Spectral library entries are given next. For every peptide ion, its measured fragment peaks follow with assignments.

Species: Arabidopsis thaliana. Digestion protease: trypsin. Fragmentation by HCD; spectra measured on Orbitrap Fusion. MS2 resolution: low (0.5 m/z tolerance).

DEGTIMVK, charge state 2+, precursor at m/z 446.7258
mz: 201.2 | abundance: 42
mz: 203.1 | abundance: 52
mz: 215.2 | abundance: 44
mz: 217.0 | abundance: 999 | label: a2+
mz: 217.6 | abundance: 33
mz: 218.0 | abundance: 68
mz: 228.2 | abundance: 38
mz: 231.0 | abundance: 54
mz: 234.2 | abundance: 55
mz: 236.0 | abundance: 40
mz: 243.1 | abundance: 24
mz: 244.2 | abundance: 20
mz: 245.1 | abundance: 338 | label: b2+
mz: 246.2 | abundance: 266 | label: y2+
mz: 246.7 | abundance: 26
mz: 247.3 | abundance: 31
mz: 249.1 | abundance: 48
mz: 254.1 | abundance: 217
mz: 254.8 | abundance: 39
mz: 255.1 | abundance: 39
mz: 265.9 | abundance: 24
mz: 267.0 | abundance: 34
mz: 269.9 | abundance: 22
mz: 272.1 | abundance: 156
mz: 273.0 | abundance: 52
mz: 284.0 | abundance: 33
mz: 296.2 | abundance: 30
mz: 301.1 | abundance: 25
mz: 302.1 | abundance: 59 | label: b3+
mz: 304.2 | abundance: 27
mz: 309.1 | abundance: 20
mz: 326.2 | abundance: 68
mz: 327.2 | abundance: 33
mz: 334.7 | abundance: 79
mz: 335.4 | abundance: 34
mz: 337.2 | abundance: 35
mz: 339.1 | abundance: 22
mz: 346.1 | abundance: 32
mz: 347.7 | abundance: 34
mz: 354.8 | abundance: 29
mz: 355.4 | abundance: 23
mz: 357.2 | abundance: 35
mz: 358.1 | abundance: 28
mz: 365.2 | abundance: 20
mz: 371.3 | abundance: 63
mz: 375.2 | abundance: 46
mz: 375.9 | abundance: 39
mz: 377.3 | abundance: 318 | label: y3+
mz: 378.2 | abundance: 69 | label: y3+ 13C
mz: 383.3 | abundance: 62
mz: 384.1 | abundance: 21
mz: 385.1 | abundance: 85 | label: b4-H2O+
mz: 385.8 | abundance: 25
mz: 389.2 | abundance: 21
mz: 394.3 | abundance: 23
mz: 397.2 | abundance: 23
mz: 402.1 | abundance: 20
mz: 403.2 | abundance: 127 | label: b4+
mz: 404.3 | abundance: 46 | label: b4+ 13C
mz: 420.6 | abundance: 26
mz: 421.4 | abundance: 23
mz: 429.1 | abundance: 31
mz: 430.1 | abundance: 31
mz: 442.1 | abundance: 24
mz: 444.3 | abundance: 20
mz: 449.0 | abundance: 20
mz: 456.4 | abundance: 24
mz: 457.3 | abundance: 28
mz: 474.1 | abundance: 47
mz: 480.2 | abundance: 30
mz: 481.4 | abundance: 42
mz: 484.2 | abundance: 56
mz: 485.1 | abundance: 29
mz: 486.2 | abundance: 44
mz: 490.4 | abundance: 117 | label: y4+
mz: 491.4 | abundance: 93
mz: 502.4 | abundance: 50
mz: 503.2 | abundance: 20
mz: 504.2 | abundance: 21
mz: 514.2 | abundance: 30
mz: 516.2 | abundance: 47 | label: b5+
mz: 560.4 | abundance: 31
mz: 563.7 | abundance: 20
mz: 577.3 | abundance: 21
mz: 578.3 | abundance: 33
mz: 588.3 | abundance: 24
mz: 591.3 | abundance: 68
mz: 627.5 | abundance: 30
mz: 629.2 | abundance: 24
mz: 630.4 | abundance: 94 | label: y6-H2O+
mz: 631.5 | abundance: 25
mz: 634.3 | abundance: 26
mz: 648.4 | abundance: 651 | label: y6+
mz: 649.4 | abundance: 197 | label: y6+ 13C
mz: 650.1 | abundance: 25
mz: 651.3 | abundance: 36
mz: 691.4 | abundance: 21
mz: 759.4 | abundance: 52 | label: y7-H2O+
mz: 760.5 | abundance: 23
mz: 777.3 | abundance: 32
Confidence in the match: 99%

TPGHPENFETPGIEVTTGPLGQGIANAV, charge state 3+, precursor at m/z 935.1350
mz: 240.2 | abundance: 333
mz: 242.2 | abundance: 149
mz: 243.1 | abundance: 207
mz: 257.1 | abundance: 263
mz: 268.1 | abundance: 267
mz: 299.0 | abundance: 133
mz: 311.1 | abundance: 206
mz: 341.3 | abundance: 206
mz: 351.2 | abundance: 204
mz: 356.3 | abundance: 231
mz: 357.2 | abundance: 190
mz: 369.2 | abundance: 210
mz: 393.1 | abundance: 314 | label: b4+
mz: 394.3 | abundance: 136
mz: 396.3 | abundance: 192
mz: 397.2 | abundance: 690
mz: 398.3 | abundance: 217
mz: 399.3 | abundance: 135
mz: 427.2 | abundance: 277
mz: 470.2 | abundance: 135
mz: 496.2 | abundance: 207
mz: 497.2 | abundance: 175
mz: 498.2 | abundance: 188
mz: 505.4 | abundance: 144 | label: b9++
mz: 510.3 | abundance: 185
mz: 524.3 | abundance: 151
mz: 537.5 | abundance: 154
mz: 538.3 | abundance: 159
mz: 541.9 | abundance: 140
mz: 544.4 | abundance: 148 | label: y6+
mz: 555.9 | abundance: 449 | label: b10++
mz: 579.2 | abundance: 154
mz: 596.3 | abundance: 154
mz: 597.4 | abundance: 238
mz: 605.0 | abundance: 146
mz: 619.2 | abundance: 280 | label: b6+
mz: 624.2 | abundance: 232
mz: 632.9 | abundance: 507 | label: b12++
mz: 637.3 | abundance: 234
mz: 649.5 | abundance: 134
mz: 675.3 | abundance: 217
mz: 676.2 | abundance: 133
mz: 677.4 | abundance: 145
mz: 680.5 | abundance: 198
mz: 681.3 | abundance: 209
mz: 689.3 | abundance: 322 | label: b13++
mz: 690.0 | abundance: 251
mz: 694.4 | abundance: 169
mz: 696.1 | abundance: 148
mz: 706.3 | abundance: 170
mz: 712.3 | abundance: 249
mz: 716.2 | abundance: 134
mz: 719.5 | abundance: 139
mz: 734.4 | abundance: 149
mz: 737.4 | abundance: 167
mz: 745.4 | abundance: 174
mz: 753.9 | abundance: 327 | label: b14++
mz: 754.4 | abundance: 233
mz: 754.9 | abundance: 177
mz: 755.5 | abundance: 178
mz: 791.3 | abundance: 154
mz: 794.8 | abundance: 150
mz: 804.1 | abundance: 170
mz: 822.4 | abundance: 222
mz: 823.4 | abundance: 226
mz: 845.6 | abundance: 178
mz: 853.9 | abundance: 182 | label: b16++
mz: 862.5 | abundance: 178
mz: 879.3 | abundance: 167
mz: 880.4 | abundance: 321 | label: b8+
mz: 881.2 | abundance: 194 | label: b8+ 13C
mz: 882.7 | abundance: 140
mz: 886.9 | abundance: 211
mz: 895.8 | abundance: 138
mz: 907.1 | abundance: 169
mz: 923.6 | abundance: 165
mz: 924.5 | abundance: 138
mz: 939.6 | abundance: 203 | label: y10+
mz: 940.4 | abundance: 155 | label: y10+ 13C
mz: 980.4 | abundance: 151
mz: 981.5 | abundance: 204 | label: b19++ or a9+
mz: 992.5 | abundance: 147
mz: 996.5 | abundance: 288 | label: y11+
mz: 1009.5 | abundance: 483 | label: b9+
mz: 1010.5 | abundance: 397 | label: b9+ 13C
mz: 1011.3 | abundance: 197
mz: 1066.5 | abundance: 153 | label: b21++
mz: 1075.3 | abundance: 175
mz: 1081.6 | abundance: 157
mz: 1082.6 | abundance: 144
mz: 1092.4 | abundance: 415 | label: b10-H2O+
mz: 1093.5 | abundance: 324 | label: b10-H2O+ 13C
mz: 1094.4 | abundance: 133
mz: 1110.5 | abundance: 999 | label: b10+
mz: 1111.5 | abundance: 985
mz: 1112.4 | abundance: 462
mz: 1248.2 | abundance: 132
mz: 1264.6 | abundance: 308 | label: b12+
mz: 1265.6 | abundance: 162 | label: b12+ 13C
mz: 1377.8 | abundance: 230
Confidence in the match: 99%